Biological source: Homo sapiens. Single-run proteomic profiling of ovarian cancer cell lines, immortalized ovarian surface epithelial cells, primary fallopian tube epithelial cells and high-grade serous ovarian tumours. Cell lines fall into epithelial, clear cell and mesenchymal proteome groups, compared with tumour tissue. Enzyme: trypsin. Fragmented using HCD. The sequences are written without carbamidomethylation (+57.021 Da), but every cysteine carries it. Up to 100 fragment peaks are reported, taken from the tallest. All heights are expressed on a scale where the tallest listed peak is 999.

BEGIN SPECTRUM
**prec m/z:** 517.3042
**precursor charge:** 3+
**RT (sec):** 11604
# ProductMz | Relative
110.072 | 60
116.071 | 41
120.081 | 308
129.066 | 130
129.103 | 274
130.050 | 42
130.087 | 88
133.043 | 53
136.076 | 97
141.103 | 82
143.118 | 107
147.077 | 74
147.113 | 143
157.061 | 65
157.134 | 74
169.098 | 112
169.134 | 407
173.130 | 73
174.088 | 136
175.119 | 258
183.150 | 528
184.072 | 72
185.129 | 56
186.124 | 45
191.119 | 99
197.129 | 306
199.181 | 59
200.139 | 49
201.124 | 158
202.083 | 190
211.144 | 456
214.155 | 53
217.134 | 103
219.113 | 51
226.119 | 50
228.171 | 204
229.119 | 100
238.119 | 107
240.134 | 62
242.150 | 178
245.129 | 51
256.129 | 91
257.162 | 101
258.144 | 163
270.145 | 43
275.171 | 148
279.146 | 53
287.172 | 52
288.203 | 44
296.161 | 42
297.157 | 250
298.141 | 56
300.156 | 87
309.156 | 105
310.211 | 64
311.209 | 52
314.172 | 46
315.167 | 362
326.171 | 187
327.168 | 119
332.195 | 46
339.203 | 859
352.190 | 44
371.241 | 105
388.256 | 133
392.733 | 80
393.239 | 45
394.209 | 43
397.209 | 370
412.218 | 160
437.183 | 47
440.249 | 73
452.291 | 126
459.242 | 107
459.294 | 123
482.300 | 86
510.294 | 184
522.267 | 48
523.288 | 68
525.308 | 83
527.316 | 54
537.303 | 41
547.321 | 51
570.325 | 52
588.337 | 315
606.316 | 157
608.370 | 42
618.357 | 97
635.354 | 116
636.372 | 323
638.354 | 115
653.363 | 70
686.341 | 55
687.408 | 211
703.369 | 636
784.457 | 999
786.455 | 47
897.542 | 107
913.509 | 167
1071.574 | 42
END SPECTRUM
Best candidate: NSIPLQLPVEALQK (0.99)
Modifications: none | Calculated monoisotopic mass: 1548.8875 Da
Peak annotations:
y1-H2O 129.10
y1-NH3 130.09
y1 147.11
a2 174.09
b2-H2O 184.07
b2 202.08
y2-H2O 257.16
y2-NH3 258.14
y2 275.17
a3 287.17
int EAL-H2O 296.16
b3-H2O 297.16
b3-NH3 298.14
int VEA 300.16
int LPV 310.21
int EAL 314.17
b3 315.17
int PVE 326.17
int PLQ 339.20
y3 388.26
y7^2 392.73
b4-H2O 394.21
int PVEA 397.21
b4 412.22
y4 459.29
int PVEAL 510.29
b5 525.31
y5-H2O 570.33
y5 588.34
b6-H2O 635.35
int PVEALQ 638.35
b6 653.36
y6 687.41
y7 784.46
y8 897.54